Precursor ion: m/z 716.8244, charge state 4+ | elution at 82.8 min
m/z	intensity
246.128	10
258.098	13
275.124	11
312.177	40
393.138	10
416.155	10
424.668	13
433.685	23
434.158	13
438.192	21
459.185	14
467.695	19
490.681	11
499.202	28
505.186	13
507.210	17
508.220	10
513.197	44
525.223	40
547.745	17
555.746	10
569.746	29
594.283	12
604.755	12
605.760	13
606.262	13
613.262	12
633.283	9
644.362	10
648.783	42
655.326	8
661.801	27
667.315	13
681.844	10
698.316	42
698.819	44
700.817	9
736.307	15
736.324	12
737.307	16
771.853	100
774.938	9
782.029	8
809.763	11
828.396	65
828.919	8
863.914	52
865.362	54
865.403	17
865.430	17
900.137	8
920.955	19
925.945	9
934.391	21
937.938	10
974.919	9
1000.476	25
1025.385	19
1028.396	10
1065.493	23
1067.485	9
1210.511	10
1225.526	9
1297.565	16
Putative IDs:
  HHYSPNEC(+57.02)IALFVAC(+57.02)LC(+57.02)HDLDHR (0.99)
Modified residues: carbamidomethylation on C8, carbamidomethylation on C15 and carbamidomethylation on C17
Elemental formula: C123H182N38O36S3
Monoisotopic mass: 2863.2741 Da
Precursor mass error: -2.0 ppm
Intensity explained: 64%
Backbone bonds with an ion: 15 of 22
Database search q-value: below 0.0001
Neutral mass: 2863.268 Da
Explained peaks:
275.124,b2
312.177,y2
424.668,b7-NH3++
438.192,b3
467.695,y7-H2O++
507.210,b4-H2O
513.197,b8++
525.223,b4
569.746,b9++
604.755,y9-NH3++
613.262,y9++
648.783,y10++
655.326,y5
661.801,b11++
667.315,y16+++
698.316,y11++
698.819,y11++ isotope
736.324,b6
771.853,y12++
828.396,y13++
863.914,y14++
865.362,b7
934.391,y7-H2O
1000.476,y16++
1025.385,b8
1065.493,y8
1225.526,y9

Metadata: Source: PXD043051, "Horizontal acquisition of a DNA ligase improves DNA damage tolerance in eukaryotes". The sample material stems from Adineta vaga. Conditions of this sample: material: whole animal soluble protein extract. Enzyme used for proteolysis: trypsin. Spectra were acquired on timsTOF Pro.